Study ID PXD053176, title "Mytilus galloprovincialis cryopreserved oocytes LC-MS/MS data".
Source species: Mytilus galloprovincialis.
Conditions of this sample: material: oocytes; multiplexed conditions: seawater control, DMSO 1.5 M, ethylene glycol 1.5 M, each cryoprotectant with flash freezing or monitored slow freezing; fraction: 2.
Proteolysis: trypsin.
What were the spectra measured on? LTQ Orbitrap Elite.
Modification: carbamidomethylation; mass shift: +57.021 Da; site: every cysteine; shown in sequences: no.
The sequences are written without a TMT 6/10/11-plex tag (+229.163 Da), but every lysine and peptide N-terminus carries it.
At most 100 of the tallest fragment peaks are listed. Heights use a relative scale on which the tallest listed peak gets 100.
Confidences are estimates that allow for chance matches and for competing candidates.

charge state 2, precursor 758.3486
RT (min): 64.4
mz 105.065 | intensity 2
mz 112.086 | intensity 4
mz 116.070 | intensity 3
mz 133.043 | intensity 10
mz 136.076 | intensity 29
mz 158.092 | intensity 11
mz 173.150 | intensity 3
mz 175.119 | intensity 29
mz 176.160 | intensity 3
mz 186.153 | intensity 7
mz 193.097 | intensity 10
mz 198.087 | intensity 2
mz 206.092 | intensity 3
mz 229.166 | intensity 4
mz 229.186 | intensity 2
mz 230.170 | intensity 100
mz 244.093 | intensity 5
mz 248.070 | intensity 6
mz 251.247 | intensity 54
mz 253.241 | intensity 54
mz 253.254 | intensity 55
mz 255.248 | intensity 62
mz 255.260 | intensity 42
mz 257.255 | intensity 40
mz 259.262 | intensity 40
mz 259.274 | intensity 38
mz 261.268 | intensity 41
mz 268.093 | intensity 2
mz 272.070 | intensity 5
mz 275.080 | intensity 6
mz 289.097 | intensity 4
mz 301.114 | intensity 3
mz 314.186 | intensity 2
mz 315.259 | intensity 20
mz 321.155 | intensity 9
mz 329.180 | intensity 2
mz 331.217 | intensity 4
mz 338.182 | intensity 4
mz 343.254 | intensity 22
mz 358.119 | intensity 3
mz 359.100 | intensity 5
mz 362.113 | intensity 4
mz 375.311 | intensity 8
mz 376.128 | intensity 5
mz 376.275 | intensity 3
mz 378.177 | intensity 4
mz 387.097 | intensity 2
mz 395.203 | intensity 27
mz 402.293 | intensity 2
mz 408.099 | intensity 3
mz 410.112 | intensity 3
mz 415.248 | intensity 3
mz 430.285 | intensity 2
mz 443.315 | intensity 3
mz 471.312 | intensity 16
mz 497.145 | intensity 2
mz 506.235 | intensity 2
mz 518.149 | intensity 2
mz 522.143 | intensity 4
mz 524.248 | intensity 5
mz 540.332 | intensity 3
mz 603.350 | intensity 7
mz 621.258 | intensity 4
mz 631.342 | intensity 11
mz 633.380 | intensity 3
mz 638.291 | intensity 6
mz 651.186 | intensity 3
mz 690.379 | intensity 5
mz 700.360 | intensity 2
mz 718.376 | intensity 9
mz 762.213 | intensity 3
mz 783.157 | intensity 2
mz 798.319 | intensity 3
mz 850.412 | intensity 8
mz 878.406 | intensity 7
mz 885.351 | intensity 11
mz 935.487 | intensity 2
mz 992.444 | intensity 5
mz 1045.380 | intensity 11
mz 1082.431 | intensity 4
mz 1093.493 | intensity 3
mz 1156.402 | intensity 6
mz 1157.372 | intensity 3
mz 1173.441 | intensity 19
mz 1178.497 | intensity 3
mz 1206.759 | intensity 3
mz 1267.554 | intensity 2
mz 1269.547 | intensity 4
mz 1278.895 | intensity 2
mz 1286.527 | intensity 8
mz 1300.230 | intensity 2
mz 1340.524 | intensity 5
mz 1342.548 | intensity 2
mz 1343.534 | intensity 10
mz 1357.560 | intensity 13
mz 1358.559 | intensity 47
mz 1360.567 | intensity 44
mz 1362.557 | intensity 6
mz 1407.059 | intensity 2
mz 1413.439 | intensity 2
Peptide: IQCSCNEGYR
Assignment confidence: secure, 99%
Mods: only the fixed ones
Error: +1.2 ppm
Explained intensity: 37%
Cleavages seen: 9 of 9
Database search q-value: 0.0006
Protein: Sushi domain-containing protein (MGAL_10B057412, A0A8B6FE60)
Residues: 423-432
Species: Mytilus galloprovincialis
Peak assignments: R-NH3 immonium (112.09); C(cam) immonium (133.04); Y immonium (136.08); y1-NH3 (158.09); y1 (175.12); intact tag (230.17); int NEG (301.11); a1 (315.26); y2-NH3 (321.16); y2 (338.18); b1 (343.25); int QCS-H2O (358.12); int SCN (362.11); int QCS (376.13); y3-NH3 (378.18); y3 (395.20); int CSC (408.10); a2 (443.32); b2 (471.31); y4-H2O (506.24); int CSCN (522.14); y4 (524.25); a3 (603.35); y5-NH3 (621.26); b3 (631.34); y5 (638.29); a4 (690.38); b4-H2O (700.36); b4 (718.38); y6 (798.32); a5 (850.41); b5 (878.41); y7 (885.35); b6 (992.44); y8 (1045.38); y9 (1173.44)